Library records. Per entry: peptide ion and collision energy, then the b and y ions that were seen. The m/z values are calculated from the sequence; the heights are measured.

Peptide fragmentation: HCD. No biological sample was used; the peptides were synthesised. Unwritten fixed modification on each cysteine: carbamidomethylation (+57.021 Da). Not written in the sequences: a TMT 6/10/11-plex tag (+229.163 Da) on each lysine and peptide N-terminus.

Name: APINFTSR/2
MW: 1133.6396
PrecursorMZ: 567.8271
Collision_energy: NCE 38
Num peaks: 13
175.12 43 y1
262.15 9 y2
301.21 98 b1
363.20 6 y3
398.26 9 b2
417.73 3 y7^2
510.27 8 y4
624.31 10 y5
625.39 62 b4
737.39 7 y6
772.46 20 b5
834.45 100 y7
873.50 10 b6

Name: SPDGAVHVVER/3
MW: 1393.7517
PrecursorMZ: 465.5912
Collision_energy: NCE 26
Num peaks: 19
175.12 25 y1
304.16 8 y2
317.20 6 b1
320.18 100 y5^2
369.72 19 y6^2
403.23 47 y3
405.24 5 y7^2
433.75 43 y8^2
447.24 56 b7^2
496.77 11 b8^2
502.30 88 y4
529.28 45 b3
539.79 4 y10^2
586.30 26 b4
610.83 9 b10^2
639.36 66 y5
657.34 86 b5
738.43 7 y6
756.41 82 b6

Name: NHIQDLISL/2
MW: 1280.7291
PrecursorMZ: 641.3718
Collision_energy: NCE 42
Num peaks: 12
110.07 1 imm(H)
132.10 3 y1
219.13 7 y2
344.21 9 b1
361.71 21 b4^2
419.22 100 b5^2
475.77 2 b6^2
481.27 60 b2
594.36 18 b3
722.41 2 b4
837.44 13 b5
950.53 2 b6

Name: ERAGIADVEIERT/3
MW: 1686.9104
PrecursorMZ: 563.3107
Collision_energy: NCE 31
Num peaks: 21
120.07 6 y1
258.16 6 b2^2
276.17 14 y2
293.68 3 b3^2
322.19 3 b4^2
378.73 3 b5^2
405.21 5 y3
414.25 6 b6^2
471.76 100 b7^2
518.29 19 y4
521.30 16 b8^2
585.82 57 b9^2
642.36 18 b10^2
643.37 5 b4
647.34 18 y5
665.36 3 y12^2
706.88 27 b11^2
746.40 36 y6
861.43 8 y7
932.47 9 y8
942.52 2 b7

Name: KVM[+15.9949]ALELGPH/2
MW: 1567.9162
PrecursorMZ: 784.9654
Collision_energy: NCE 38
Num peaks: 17
156.08 100 y1
253.13 57 y2
310.15 46 y3
423.24 17 y4
509.33 7 b5^2
552.28 5 y5
573.85 20 b6^2
587.43 36 b1
630.39 6 b7^2
658.90 7 b8^2
665.36 2 y6
686.50 15 b2
833.53 3 b3
904.57 3 b4
1017.65 2 b5
1146.70 6 b6
1316.80 3 b8

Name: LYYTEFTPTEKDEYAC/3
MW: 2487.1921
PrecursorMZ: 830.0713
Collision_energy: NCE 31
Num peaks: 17
179.05 100 y1
250.09 44 y2
343.25 16 b1
413.15 12 y3
506.32 13 b2
669.38 23 b3
671.31 31 y9^2
770.43 15 b4
899.47 73 b5
916.50 12 b11^2
974.01 17 b12^2
1038.53 32 b13^2
1046.54 31 b6
1120.06 28 b14^2
1147.59 24 b7
1155.58 13 b15^2
1341.62 27 y9

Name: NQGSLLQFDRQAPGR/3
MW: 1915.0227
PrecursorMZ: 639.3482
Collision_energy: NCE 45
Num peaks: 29
165.10 2 y3^2
175.12 54 y1
232.14 6 y2
329.19 47 y3
342.70 33 y6^2
344.21 33 b1
400.23 29 y4
472.27 21 b2
473.75 2 y8^2
528.29 38 y5
529.29 42 b3
537.78 2 y9^2
594.32 3 y10^2
616.33 100 b4
650.86 3 y11^2
684.39 11 y6
694.38 2 y12^2
694.88 7 b10^2
722.89 3 y13^2
729.41 54 b5
758.91 3 b11^2
786.92 3 y14^2
799.42 1 y7
842.49 17 b6
946.49 1 y8
970.55 7 b7
1074.54 1 y9
1187.63 1 y10
1232.65 5 b9

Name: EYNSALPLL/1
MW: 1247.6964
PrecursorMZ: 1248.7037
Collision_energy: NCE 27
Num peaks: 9
342.24 3 y3
359.21 2 b1
522.28 3 b2
636.32 5 b3
723.35 7 b4
794.39 33 b5
907.47 100 b6
1004.53 2 b7
1117.61 10 b8

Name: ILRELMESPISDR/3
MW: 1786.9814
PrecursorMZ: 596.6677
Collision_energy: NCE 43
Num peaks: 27
175.12 100 y1
290.15 5 y2
294.16 8 y5^2
306.72 16 b3^2
337.68 1 y6^2
343.25 20 b1
371.24 12 b4^2
377.18 14 y3
427.79 7 b5^2
456.34 13 b2
490.26 10 y4
493.31 10 b6^2
557.83 33 b7^2
601.34 38 b8^2
649.87 8 b9^2
674.35 27 y6
706.41 4 b10^2
749.93 1 b11^2
803.39 14 y7
807.44 10 b12^2
854.57 1 b5
934.43 12 y8
985.61 1 b6
1047.51 6 y9
1114.65 2 b7
1176.56 4 y10
1201.68 2 b8

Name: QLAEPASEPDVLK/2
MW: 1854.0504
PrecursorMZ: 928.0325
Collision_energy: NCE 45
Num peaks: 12
358.23 100 b1
376.28 30 y1
471.31 53 b2
489.36 15 y2
542.35 36 b3
588.43 13 y3
671.39 23 b4
703.46 2 y4
768.45 3 b5
800.51 10 y5
839.48 3 b6
926.51 1 b7

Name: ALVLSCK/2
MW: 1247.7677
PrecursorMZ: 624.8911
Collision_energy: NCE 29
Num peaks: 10
301.21 60 b1
414.29 80 b2
513.36 100 b3
536.31 40 y2
623.34 80 y3
626.44 60 b4
713.48 20 b5
736.42 100 y4
835.49 80 y5
948.57 80 y6